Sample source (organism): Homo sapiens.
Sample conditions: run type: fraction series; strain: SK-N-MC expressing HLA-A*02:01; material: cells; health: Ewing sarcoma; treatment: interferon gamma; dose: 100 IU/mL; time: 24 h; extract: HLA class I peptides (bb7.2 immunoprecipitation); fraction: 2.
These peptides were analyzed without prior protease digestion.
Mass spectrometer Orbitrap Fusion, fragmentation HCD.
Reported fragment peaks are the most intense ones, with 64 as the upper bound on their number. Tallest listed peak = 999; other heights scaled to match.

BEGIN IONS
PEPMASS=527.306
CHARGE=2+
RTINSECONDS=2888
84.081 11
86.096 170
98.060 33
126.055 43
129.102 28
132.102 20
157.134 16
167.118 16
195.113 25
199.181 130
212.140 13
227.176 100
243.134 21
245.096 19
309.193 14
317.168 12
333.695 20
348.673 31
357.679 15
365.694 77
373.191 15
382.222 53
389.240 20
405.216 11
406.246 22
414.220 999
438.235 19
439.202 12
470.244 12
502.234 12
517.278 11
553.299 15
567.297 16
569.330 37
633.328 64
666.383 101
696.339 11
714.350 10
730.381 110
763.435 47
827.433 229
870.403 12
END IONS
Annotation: 84.081 = K-NH3 immonium, 86.096 = L/I immonium, 132.102 = y1, 167.118 = int PP-CO, 195.113 = int PP, 199.181 = a2, 227.176 = b2, 243.134 = y2-H2O, 245.096 = int PM(ox), 317.168 = y5++, 333.695 = y6-CH4SO++, 365.694 = y6++, 373.191 = int PM(ox)K, 382.222 = y7-CH4SO++, 389.240 = y3, 405.216 = y7-H2O++, 414.220 = y7++, 439.202 = int PPPM(ox), 470.244 = int PPM(ox)K, 502.234 = int PM(ox)KE, 567.297 = int PPPM(ox)K, 569.330 = y5-CH4SO, 633.328 = y5, 666.383 = y6-CH4SO, 696.339 = int PPPM(ox)KE, 730.381 = y6, 763.435 = y7-CH4SO, 827.433 = y7
Leading candidate: LLPPPM(ox)KEL (confidence 99%)
Modified residues: oxidation on M6; Share of listed intensity explained: 89%; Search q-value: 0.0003; Protein's organism: Homo sapiens; Precursor neutral mass: 1052.597 Da; Order not fixed by the main ion series: P5-M6, K7-E8